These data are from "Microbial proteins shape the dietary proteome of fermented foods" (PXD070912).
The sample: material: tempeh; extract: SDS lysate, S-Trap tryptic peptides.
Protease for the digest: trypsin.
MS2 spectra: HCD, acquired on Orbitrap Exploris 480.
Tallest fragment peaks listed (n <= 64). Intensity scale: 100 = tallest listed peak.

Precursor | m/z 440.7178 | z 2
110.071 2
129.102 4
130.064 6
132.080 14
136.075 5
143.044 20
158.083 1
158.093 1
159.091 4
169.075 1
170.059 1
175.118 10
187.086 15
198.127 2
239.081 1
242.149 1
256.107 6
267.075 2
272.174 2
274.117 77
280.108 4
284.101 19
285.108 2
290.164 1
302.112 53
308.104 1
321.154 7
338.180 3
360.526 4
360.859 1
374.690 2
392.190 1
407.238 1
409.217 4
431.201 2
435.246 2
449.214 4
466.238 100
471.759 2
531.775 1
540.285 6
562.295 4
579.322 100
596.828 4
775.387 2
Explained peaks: 175.118: y(1), 338.180: y(2), 409.217: y(3), 466.238: y(4), 579.322: y(5), 290.164: y(5)++, 302.112: b(2), 158.093: y(1)-NH3, 321.154: y(2)-NH3, 392.190: y(3)-NH3, 449.214: y(4)-NH3, 562.295: y(5)-NH3, 374.690: y(6)-NH3++, 284.101: b(2)-H2O, 274.117: a(2), 242.149: int(IGA), 136.075: immonium Y, 159.091: immonium W
Candidate: DWIGAYR (0.99)
Molecular formula: C41H57N11O11; Share of listed intensity explained: 78%; Cleavages seen: 5 of 6; Observed mass: 879.421 Da; Residues whose order the peaks leave open: D1-W2